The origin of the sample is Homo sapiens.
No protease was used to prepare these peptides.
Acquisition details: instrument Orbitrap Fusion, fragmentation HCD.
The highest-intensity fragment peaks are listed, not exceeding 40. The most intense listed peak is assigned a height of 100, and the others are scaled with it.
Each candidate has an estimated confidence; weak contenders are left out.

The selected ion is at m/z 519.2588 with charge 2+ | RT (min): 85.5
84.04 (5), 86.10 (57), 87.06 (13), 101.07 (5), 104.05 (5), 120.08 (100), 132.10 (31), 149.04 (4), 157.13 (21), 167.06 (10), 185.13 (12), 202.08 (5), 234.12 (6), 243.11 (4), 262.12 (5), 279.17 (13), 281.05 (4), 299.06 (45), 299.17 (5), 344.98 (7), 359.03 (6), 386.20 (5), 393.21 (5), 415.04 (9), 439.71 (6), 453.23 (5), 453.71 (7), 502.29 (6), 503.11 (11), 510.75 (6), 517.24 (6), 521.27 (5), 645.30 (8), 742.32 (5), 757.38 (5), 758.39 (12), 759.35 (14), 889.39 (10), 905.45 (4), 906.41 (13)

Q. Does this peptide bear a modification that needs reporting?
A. No, none to report.

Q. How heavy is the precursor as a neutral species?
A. By the relation M = (m/z − 1.00728) × 2, M is 1036.503 Da.

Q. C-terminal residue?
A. Leucine or isoleucine, i.e. L/I.

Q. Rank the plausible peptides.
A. ALNSMQNFL
Match probability: 99%

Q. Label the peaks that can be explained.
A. immonium F = 120.08; immonium L/I = 86.10; y1 = 132.10; a2 = 157.13; b7 = 759.35; b8 = 906.41; immonium N = 87.06; y2 = 279.17; b2 = 185.13; b8-17 = 889.39; b6 = 645.30; b5 = 517.24; parent-17(2+) = 510.75; int(NF-28) = 234.12; immonium M = 104.05; y3 = 393.21; b7-17 = 742.32; immonium Q-17 = 84.04; int(NS) = 202.08; b3 = 299.17; y4 = 521.27; b4 = 386.20; immonium Q = 101.07; int(NF) = 262.12; int(QN) = 243.11